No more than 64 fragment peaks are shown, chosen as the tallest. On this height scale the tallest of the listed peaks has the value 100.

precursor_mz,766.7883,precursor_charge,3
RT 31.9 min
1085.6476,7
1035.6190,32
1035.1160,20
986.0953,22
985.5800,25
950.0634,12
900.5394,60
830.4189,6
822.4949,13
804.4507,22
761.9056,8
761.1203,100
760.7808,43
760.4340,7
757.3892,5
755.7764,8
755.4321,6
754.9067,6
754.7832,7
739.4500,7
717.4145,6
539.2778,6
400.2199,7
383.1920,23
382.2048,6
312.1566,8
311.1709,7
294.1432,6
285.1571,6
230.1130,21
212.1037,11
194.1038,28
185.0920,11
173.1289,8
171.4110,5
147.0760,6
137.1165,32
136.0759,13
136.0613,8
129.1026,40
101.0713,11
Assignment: QTVAVGVIKNVEKKSGGAGKVTK
Probability: 90%
Elemental formula: C100H180N30O31
Calculated mass: 2297.3431 Da
Error: -0.0 ppm
Protein match: Elongation factor 1-alpha 2 (EEF1A2, Q05639)
Organism: Homo sapiens
Measured neutral mass: 2297.343 Da
Explained peaks: y_8 at 717.4145, y_9 at 804.4507, y_16^2 at 822.4949, y_18^2 at 900.5394, y_19^2 at 950.0634, y_20^2 at 985.5800, y_21^2 at 1035.1160, y_22^2 at 1085.6476, b_2 at 230.1130, b_4 at 400.2199, y_1-H2O at 129.1026, b_2-H2O at 212.1037, b_3-H2O at 311.1709, b_3-NH3 at 312.1566, b_4-H2O at 382.2048, b_4-NH3 at 383.1920, b_6-NH3 at 539.2778, b_14-NH3^2 at 739.4500, a_1 at 101.0713, parent-H2O^3 at 760.7808, parent-NH3^3 at 761.1203, y_21^2 M+1 at 1035.6190

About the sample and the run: Sample: Homo sapiens. The sample: strain: MCF-7; material: cell lysate; method: SILAC, Q Exactive; silac pair: MCF-7 vs MCF-7 control. Proteins were proteolysed with trypsin. Fragmentation method: HCD.